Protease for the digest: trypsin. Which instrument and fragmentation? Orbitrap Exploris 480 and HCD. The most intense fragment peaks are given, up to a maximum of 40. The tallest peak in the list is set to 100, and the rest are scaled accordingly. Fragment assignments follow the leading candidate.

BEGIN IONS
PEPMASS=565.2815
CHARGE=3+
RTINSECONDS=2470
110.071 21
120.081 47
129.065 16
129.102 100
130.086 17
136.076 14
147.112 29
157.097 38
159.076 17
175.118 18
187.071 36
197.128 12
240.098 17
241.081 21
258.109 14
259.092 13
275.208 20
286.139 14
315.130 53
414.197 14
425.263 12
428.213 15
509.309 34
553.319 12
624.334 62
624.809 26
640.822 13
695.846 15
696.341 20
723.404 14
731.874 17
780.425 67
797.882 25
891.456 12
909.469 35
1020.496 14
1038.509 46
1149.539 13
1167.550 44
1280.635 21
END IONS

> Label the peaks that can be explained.
y1 = 147.112 | y2 = 275.208 | y4 = 509.309 | y5 = 624.334 | y6 = 723.404 | y7 = 780.425 | y8 = 909.469 | y9 = 1038.509 | y10 = 1167.550 | y11 = 1280.635 | y11^2+ = 640.822 | y14^2+ = 797.882 | b2 = 157.097 | b3 = 286.139 | b4 = 414.197 | y1-NH3 = 130.086 | y8-H2O = 891.456 | y9-H2O = 1020.496 | y10-H2O = 1149.539 | y12-H2O^2+ = 695.846 | y12-NH3^2+ = 696.341 | a2 = 129.102 | int. GE-CO = 159.076 | int. GE = 187.071 | int. EQ-H2O = 240.098 | int. EE-H2O = 241.081 | int. EQ = 258.109 | int. EE = 259.092 | int. GEQ = 315.130 | int. GEQL = 428.213 | imm F = 120.081

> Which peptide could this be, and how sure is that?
{"VGEQLEEEGVDSFKK": "confident"}

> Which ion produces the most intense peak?
m/z 129.102 is identified as a2, representing the first 2 residues (VG), charge 1+, minus CO.

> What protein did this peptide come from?
(rape) hypothetical protein (DARMORV10_A10P24820.1, A0A817BDP7, Brassica napus), residues 405 to 419; the same sequence is also encoded elsewhere (other genes: 8).

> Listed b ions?
b2, b3 and b4.

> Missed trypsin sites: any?
Yes: after K14 (1 in all).